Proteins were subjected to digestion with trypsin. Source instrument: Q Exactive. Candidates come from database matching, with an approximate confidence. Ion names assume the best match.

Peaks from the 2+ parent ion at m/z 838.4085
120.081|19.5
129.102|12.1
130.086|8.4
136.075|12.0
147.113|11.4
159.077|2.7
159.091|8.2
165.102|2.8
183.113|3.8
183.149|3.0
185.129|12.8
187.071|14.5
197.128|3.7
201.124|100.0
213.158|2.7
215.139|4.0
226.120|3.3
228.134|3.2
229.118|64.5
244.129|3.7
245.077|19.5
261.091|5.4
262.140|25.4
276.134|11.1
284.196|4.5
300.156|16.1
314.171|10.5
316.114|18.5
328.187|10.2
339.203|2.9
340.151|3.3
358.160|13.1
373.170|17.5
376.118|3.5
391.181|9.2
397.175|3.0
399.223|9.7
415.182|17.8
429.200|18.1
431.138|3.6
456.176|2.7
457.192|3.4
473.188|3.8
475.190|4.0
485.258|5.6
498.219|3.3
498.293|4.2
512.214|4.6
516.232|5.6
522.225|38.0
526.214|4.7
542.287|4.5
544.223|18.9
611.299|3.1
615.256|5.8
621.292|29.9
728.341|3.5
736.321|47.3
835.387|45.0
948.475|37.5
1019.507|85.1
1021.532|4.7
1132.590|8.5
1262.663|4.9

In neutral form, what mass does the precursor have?
Subtract 1.00728 from the m/z and multiply the result by 2: 1674.802 Da.

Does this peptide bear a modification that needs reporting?
Nope.

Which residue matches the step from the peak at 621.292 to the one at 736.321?
The gap comes to 115.029. The residue that fits is aspartate (D), residue mass 115.027.

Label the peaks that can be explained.
147.113 y1+ | 262.140 y2+ | 391.181 y3+ | 522.225 y4+ | 621.292 y5+ | 736.321 y6+ | 835.387 y7+ | 948.475 y8+ | 1019.507 y9+ | 1132.590 y10+ | 229.118 b2+ | 300.156 b3+ | 415.182 b4+ | 544.223 b5+ | 728.341 b7+ | 129.102 y1-H2O+ | 130.086 y1-NH3+ | 244.129 y2-H2O+ | 373.170 y3-H2O+ | 397.175 b4-H2O+ | 526.214 b5-H2O+ | 201.124 a2+ | 516.232 a5+ | 159.077 int. AD-CO | 185.129 int. LA | 187.071 int. AD | 213.158 int. LV | 245.077 int. DE | 261.091 int. ME | 284.196 int. ALV | 314.171 int. EIA | 316.114 int. ADE | 328.187 int. LVD | 340.151 int. DEI-H2O | 358.160 int. DEI | 376.118 int. MED | 399.223 int. ALVD | 429.200 int. LADE

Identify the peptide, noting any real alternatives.
DLADEIALVDVMEDK (confidence 0.99)